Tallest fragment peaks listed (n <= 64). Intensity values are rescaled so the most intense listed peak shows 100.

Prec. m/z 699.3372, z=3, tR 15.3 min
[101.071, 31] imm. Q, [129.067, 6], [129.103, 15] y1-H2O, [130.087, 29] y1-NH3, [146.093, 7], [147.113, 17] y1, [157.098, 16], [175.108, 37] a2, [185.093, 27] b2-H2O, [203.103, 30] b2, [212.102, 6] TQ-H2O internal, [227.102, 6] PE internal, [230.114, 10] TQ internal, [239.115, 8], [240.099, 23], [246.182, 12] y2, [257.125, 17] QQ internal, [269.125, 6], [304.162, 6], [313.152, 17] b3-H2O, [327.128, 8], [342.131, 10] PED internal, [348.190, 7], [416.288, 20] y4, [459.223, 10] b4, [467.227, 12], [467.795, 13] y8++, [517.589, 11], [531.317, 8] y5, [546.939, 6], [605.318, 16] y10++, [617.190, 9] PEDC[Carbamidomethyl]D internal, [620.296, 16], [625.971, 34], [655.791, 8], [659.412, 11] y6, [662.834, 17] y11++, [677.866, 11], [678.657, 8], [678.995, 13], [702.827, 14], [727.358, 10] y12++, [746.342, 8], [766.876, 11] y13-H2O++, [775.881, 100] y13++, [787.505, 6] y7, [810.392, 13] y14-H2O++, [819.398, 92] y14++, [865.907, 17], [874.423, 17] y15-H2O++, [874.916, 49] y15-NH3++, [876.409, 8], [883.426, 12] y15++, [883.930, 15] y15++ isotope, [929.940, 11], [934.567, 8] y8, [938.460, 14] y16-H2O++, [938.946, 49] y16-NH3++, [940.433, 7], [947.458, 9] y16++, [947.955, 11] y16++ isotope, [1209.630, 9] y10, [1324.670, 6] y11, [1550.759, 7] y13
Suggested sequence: TTQQSPEDC[Carbamidomethyl]DFKKDGLVK
Assignment confidence: 0.99
PTMs: carbamidomethylation on C9
Monoisotopic mass: 2094.9892 Da
Explained intensity: 75%
Backbone bonds with an ion: 14 of 17
Source protein: Cathelicidin antimicrobial peptide (CAMP, P49913)
Residues: 89-106
Organism: Homo sapiens
Observed mass: 2094.990 Da

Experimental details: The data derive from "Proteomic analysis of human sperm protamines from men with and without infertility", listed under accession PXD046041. Material from Homo sapiens was analysed. Hypotonic sperm lysis, reduction/alkylation, HCl acid extraction and TCA precipitation of protamines; SDS-PAGE protamine 1/2 bands digested with trypsin, chymotrypsin or elastase; nanoLC C18 30 min gradient, Orbitrap Fusion Lumos data-dependent MS/MS. Experimental condition: material: sperm; extract: acid-extracted protamines, gel bands of protamine 1 and 2. The peptides result from digestion with trypsin. The experiment used Orbitrap Fusion Lumos as its mass spectrometer.